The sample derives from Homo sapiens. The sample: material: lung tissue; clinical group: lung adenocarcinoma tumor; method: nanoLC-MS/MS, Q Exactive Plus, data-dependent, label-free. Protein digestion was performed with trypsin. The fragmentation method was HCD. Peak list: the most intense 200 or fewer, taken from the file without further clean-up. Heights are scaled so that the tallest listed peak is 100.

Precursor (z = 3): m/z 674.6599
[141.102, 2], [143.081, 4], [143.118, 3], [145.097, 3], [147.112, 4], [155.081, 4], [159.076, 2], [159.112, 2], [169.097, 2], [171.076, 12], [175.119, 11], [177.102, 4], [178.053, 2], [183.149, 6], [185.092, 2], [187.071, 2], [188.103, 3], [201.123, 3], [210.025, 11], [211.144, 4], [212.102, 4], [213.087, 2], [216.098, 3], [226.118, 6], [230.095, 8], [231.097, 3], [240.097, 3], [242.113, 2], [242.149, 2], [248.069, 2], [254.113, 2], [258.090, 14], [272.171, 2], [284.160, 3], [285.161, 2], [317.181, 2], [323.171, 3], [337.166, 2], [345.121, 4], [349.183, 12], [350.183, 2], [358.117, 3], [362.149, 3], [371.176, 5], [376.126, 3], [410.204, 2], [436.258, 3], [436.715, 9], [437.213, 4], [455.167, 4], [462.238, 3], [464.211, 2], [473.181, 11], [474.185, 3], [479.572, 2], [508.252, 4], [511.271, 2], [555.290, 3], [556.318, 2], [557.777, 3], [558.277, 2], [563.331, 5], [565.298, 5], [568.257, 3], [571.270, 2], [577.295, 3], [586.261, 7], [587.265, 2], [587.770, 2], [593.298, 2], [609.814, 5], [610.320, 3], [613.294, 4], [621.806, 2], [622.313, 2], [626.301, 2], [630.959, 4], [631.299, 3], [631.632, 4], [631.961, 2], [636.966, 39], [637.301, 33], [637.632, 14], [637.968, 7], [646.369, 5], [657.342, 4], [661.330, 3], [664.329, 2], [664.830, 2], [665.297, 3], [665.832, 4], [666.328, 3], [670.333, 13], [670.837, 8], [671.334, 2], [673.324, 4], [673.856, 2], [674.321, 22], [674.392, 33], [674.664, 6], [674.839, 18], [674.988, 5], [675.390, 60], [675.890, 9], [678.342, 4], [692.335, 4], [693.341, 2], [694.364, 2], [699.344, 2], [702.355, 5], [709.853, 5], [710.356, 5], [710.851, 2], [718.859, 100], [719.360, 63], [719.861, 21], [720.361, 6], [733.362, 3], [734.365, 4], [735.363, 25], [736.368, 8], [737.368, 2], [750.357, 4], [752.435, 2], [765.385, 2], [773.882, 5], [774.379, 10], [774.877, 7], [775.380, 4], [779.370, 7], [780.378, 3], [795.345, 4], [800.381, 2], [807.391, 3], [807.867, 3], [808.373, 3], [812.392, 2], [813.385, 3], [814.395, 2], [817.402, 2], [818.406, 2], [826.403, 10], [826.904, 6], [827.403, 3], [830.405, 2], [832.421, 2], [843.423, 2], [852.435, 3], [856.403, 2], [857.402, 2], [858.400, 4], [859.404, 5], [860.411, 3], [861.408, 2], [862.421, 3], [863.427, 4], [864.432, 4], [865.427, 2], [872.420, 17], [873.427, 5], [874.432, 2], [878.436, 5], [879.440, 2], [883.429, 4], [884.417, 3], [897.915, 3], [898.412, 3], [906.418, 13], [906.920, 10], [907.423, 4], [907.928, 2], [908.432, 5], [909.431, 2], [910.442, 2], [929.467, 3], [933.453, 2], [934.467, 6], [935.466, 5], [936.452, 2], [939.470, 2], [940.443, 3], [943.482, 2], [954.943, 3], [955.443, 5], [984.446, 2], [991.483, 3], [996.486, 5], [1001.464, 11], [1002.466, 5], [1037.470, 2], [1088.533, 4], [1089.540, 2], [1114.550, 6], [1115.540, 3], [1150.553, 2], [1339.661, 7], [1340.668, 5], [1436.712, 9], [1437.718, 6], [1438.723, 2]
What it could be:
1) IPC[Carbamidomethyl]SQPPQIEHGTIN[Deamidated]SSR [high]
Elemental formula: C84H136N26O30S
Monoisotopic mass: 2020.9636 Da
Mass error: -2.8 ppm
Intensity explained: 60%
Backbone bonds with an ion: 15 of 17
From protein: Complement factor H (CFH, P08603)
Position in protein: 868-885
Protein's organism: Homo sapiens
Precursor neutral mass: 2020.958 Da
Explained peaks:
internal GT: 159.076
y1: 175.119
a2: 183.149
internal SQ-CO: 188.103
b2: 211.144
internal SQ: 216.098
internal QP: 226.118
internal PC[Carbamidomethyl]-CO: 230.095
internal PC[Carbamidomethyl]-CO 13C: 231.097
internal QI: 242.149
internal C[Carbamidomethyl]S: 248.069
internal PC[Carbamidomethyl]: 258.090
internal QPP: 323.171
internal PC[Carbamidomethyl]S: 345.121
y3: 349.183
y3 13C: 350.183
internal C[Carbamidomethyl]SQ-H2O: 358.117
b3: 371.176
internal C[Carbamidomethyl]SQ: 376.126
internal SQPP: 410.204
internal PPQI: 436.258
y8++: 436.715
internal IEHG: 437.213
y4: 464.211
internal PC[Carbamidomethyl]SQ: 473.181
internal PC[Carbamidomethyl]SQ 13C: 474.185
internal QIEH: 508.252
y10++: 557.777
y10++ 13C: 558.277
internal PPQIE: 565.298
b5-H2O: 568.257
y5: 577.295
b5: 586.261
b5 13C: 587.265
y11-NH3++: 613.294
y11++: 621.806
y11++ 13C: 622.313
y17+++: 636.966
y17+++ 13C: 637.301
y17+++ 13C2: 637.632
y17+++ 13C3: 637.968
y12-H2O++: 661.330
y12++: 670.333
y12++ 13C: 670.837
y12++ 13C2: 671.334
precursor+++: 674.664
y6: 678.342
internal PPQIEH: 702.355
y13-H2O++: 709.853
y13-H2O++ 13C: 710.356
y13++: 718.859
y13++ 13C: 719.360
y13++ 13C2: 719.861
y13++ 13C3: 720.361
y7: 735.363
y7 13C: 736.368
y7 13C2: 737.368
y14-H2O++: 773.882
y14-NH3++: 774.379
y14-NH3++ 13C: 774.877
y14-NH3++ 13C2: 775.380
y15-H2O++: 817.402
y15++: 826.403
y15++ 13C: 826.904
y15++ 13C2: 827.403
y8: 872.420
y8 13C: 873.427
y8 13C2: 874.432
y16-NH3++: 897.915
y16-NH3++ 13C: 898.412
y16++: 906.418
y16++ 13C: 906.920
y16++ 13C2: 907.423
y16++ 13C3: 907.928
b8: 908.432
b8 13C: 909.431
y17++: 954.943
y17++ 13C: 955.443
y9-NH3: 984.446
y9: 1001.464
y9 13C: 1002.466
y10: 1114.550
b10: 1150.553
y12: 1339.661
y12 13C: 1340.668
y13: 1436.712
y13 13C: 1437.718
y13 13C2: 1438.723